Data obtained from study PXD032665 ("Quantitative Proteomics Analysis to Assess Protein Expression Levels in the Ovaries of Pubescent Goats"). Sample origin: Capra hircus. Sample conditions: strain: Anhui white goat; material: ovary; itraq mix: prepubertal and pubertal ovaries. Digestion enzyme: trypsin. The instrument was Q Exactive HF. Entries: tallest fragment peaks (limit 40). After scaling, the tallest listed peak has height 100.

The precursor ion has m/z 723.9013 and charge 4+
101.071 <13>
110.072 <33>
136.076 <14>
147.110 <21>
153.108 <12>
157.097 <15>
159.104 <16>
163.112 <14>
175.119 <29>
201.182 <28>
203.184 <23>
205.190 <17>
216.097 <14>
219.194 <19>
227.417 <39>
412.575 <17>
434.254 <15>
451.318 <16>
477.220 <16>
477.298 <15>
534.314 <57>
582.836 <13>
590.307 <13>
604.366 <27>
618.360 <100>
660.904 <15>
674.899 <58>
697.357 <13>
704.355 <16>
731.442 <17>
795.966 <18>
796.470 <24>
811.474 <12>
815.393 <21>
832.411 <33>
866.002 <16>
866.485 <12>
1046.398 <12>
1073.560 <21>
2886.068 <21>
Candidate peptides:
1. [+304.2054]-ESK[+304.2054]NPAILEASAGAIQNLC[+71.0371]AGR - 70%
Fragment assignments:
101.071 <13> = Imm-Q
110.072 <33> = ?
136.076 <14> = ?
147.110 <21> = ?
153.108 <12> = ?
157.097 <15> = ?
159.104 <16> = ?
163.112 <14> = ?
175.119 <29> = y1
201.182 <28> = ?
203.184 <23> = ?
205.190 <17> = ?
216.097 <14> = int. SAG
219.194 <19> = ?
227.417 <39> = ?
412.575 <17> = ?
434.254 <15> = b1
451.318 <16> = ?
477.220 <16> = y4
477.298 <15> = b3 2+
534.314 <57> = b4 2+
582.836 <13> = b5 2+
590.307 <13> = y5
604.366 <27> = ?
618.360 <100> = b6 2+
660.904 <15> = ?
674.899 <58> = b7 2+
697.357 <13> = ?
704.355 <16> = y6
731.442 <17> = b8 2+
795.966 <18> = b9 2+
796.470 <24> = b9 2+ 13C
811.474 <12> = ?
815.393 <21> = y7-NH3
832.411 <33> = y7
866.002 <16> = b11-H2O 2+
866.485 <12> = b11-NH3 2+
1046.398 <12> = ?
1073.560 <21> = y10
2886.068 <21> = ?